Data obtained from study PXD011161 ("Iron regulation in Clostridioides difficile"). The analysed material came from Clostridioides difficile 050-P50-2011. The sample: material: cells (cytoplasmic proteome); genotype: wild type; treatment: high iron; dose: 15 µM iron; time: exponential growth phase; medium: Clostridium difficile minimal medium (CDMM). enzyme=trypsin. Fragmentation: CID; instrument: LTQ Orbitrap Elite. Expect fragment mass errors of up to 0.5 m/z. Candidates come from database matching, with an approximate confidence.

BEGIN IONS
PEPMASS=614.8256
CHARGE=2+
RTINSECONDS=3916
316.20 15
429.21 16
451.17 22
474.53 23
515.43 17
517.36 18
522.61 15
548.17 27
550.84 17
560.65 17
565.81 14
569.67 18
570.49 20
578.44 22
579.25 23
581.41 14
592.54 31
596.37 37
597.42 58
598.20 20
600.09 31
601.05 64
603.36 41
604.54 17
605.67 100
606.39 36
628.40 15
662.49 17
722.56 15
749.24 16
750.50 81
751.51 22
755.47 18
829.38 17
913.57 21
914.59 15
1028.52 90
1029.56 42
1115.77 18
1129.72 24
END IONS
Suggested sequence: VTDYFETIIK
Probability: 99%
Also possible: nothing close
Chemical formula: C58H89N11O18; Calculated monoisotopic mass: 1227.6387 Da; Precursor error: -1.7 ppm; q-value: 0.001; Taxon: Clostridioides difficile; Observed mass: 1227.637 Da
Annotated peaks: 316.20 is b3 | 451.17 is a4 | 474.53 is y4 | 603.36 is y5 | 604.54 is y5 13C | 605.67 is precursor-H2O^2 | 750.50 is y6 | 751.51 is y6 13C | 755.47 is b6 | 913.57 is y7 | 914.59 is y7 13C | 1028.52 is y8 | 1029.56 is y8 13C | 1129.72 is y9